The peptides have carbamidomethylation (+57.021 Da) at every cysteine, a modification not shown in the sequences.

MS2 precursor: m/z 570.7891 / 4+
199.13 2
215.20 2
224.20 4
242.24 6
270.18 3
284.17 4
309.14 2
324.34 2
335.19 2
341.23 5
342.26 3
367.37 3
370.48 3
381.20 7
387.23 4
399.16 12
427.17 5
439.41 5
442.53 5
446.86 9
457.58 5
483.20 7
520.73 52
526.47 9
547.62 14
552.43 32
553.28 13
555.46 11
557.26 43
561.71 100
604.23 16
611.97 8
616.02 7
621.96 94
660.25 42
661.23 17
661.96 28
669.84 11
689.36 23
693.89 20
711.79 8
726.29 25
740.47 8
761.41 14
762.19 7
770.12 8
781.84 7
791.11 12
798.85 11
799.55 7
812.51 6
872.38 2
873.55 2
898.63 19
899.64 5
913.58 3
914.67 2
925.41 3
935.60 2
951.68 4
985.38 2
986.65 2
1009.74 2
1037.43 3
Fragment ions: {"270.18": "y2 +DK[+8.0142]", "341.23": "y3 +A", "547.62": "y9²⁺", "661.96": "y11²⁺ +DI", "726.29": "y12²⁺ +E", "791.11": "y13²⁺ +E", "621.96": "y15³⁺ +FK[+8.0142]", "660.25": "y16³⁺ +D", "284.17": "b3-H2O", "399.16": "b4-H2O"}
Top candidate: EATDFK[+8.0142]EEDIELFK[+8.0142]DIADK[+8.0142]
Assignment confidence: almost certain
PTMs: a heavy SILAC label on K6, a heavy SILAC label on K14 and a heavy SILAC label on K19 | Theoretical neutral mass: 2279.1271 Da | Error: +0.1 ppm | Share of listed intensity explained: 30% | Bonds covered: 8 of 18 | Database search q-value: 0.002 | Protein: Uncharacterized protein SAV0385 (SAV0385, P60854) | Order taken from the database: E1-T3, F5-K6, D9-I10, E11-I16, D18-K19

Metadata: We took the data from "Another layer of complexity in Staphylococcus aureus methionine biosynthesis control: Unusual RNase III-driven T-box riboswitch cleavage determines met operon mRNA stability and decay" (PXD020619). Species of origin: Staphylococcus aureus subsp. aureus str. Newman. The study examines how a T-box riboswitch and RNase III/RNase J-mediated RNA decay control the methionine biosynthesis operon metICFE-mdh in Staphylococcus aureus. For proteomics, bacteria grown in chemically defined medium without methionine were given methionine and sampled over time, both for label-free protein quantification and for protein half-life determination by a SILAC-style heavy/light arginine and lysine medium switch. Sample details: strain: Newman; material: cells; medium: chemically defined medium without methionine; treatment: methionine addition after methionine deprivation; dose: 10 mM methionine. Enzymatic digestion was performed using trypsin. Low-resolution MS/MS; allow 0.5 m/z on fragment masses.